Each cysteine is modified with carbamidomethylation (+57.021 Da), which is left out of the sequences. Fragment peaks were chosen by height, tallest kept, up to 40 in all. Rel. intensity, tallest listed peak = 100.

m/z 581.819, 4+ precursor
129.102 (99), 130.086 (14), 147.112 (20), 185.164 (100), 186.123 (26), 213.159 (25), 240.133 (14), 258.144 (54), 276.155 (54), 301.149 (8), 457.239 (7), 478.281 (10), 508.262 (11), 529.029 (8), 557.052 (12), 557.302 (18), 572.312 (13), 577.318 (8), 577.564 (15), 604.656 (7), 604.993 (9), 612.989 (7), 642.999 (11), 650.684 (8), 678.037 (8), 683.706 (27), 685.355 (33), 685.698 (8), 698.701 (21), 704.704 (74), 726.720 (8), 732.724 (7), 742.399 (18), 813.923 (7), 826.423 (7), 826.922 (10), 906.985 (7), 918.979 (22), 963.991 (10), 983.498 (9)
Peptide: VLGKDGKEKPKEERPNKDEK (0.99)
Modified residues: none; Formula: C99H170N30O34; Theoretical neutral mass: 2323.2496 Da; Bonds covered: 10 of 19; Source protein: THO complex subunit 2 (THOC2, Q8NI27); Location: 1294-1313; Order not shown by the fragments: G6-K7, E8-K9, P10-E12, E13-D18
Fragment ions:
129.102 y1-H2O
130.086 y1-NH3
147.112 y1
185.164 a2
186.123 internal GK
213.159 b2
258.144 y2-H2O
276.155 y2
301.149 internal GKD
457.239 y11+++
478.281 b9++
508.262 y8++
557.052 y19++++
557.302 y19++++ isotope
577.318 precursor-H2O++++
577.564 precursor-NH3++++
604.656 y15+++
604.993 y15+++ isotope
642.999 y16+++
683.706 b18+++
685.355 y11++
685.698 y17+++
704.704 y18+++
726.720 b19+++
742.399 y19+++
813.923 y13++
963.991 y16++

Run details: Species sampled: Homo sapiens. The proteins underwent trypsin digestion. Note that fragmentation was by HCD.